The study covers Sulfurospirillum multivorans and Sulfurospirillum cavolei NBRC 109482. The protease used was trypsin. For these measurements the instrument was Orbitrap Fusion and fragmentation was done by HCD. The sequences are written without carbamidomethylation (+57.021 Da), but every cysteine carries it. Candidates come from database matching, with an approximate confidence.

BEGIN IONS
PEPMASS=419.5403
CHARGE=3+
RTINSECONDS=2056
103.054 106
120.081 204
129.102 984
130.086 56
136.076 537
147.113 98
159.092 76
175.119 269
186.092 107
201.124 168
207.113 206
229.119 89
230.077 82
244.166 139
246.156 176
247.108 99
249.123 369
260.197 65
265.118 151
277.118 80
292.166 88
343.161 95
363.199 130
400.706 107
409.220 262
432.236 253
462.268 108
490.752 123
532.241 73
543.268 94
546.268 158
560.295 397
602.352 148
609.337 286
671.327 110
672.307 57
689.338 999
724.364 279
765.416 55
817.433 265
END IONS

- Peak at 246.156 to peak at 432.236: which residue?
  The gap is 186.080, which matches tryptophan (W), residue mass 186.079.

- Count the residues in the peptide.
  Length: 9 residues.

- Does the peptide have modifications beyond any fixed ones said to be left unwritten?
  No, none to report.

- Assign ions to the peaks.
  120.081 [imm. F] | 136.076 [imm. Y] | 159.092 [imm. W] | 175.119 [y1] | 246.156 [y2] | 249.123 [a2] | 277.118 [b2] | 292.166 [int(YK)] | 400.706 [y6-NH3^2] | 409.220 [y6^2] | 432.236 [y3] | 490.752 [y7^2] | 543.268 [y4-NH3] | 546.268 [y8-H2O^2] | 560.295 [y4] | 671.327 [y5-H2O] | 672.307 [y5-NH3] | 689.338 [y5] | 817.433 [y6]

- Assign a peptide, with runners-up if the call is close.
  FEYKEQWAR
Estimated probability: 0.99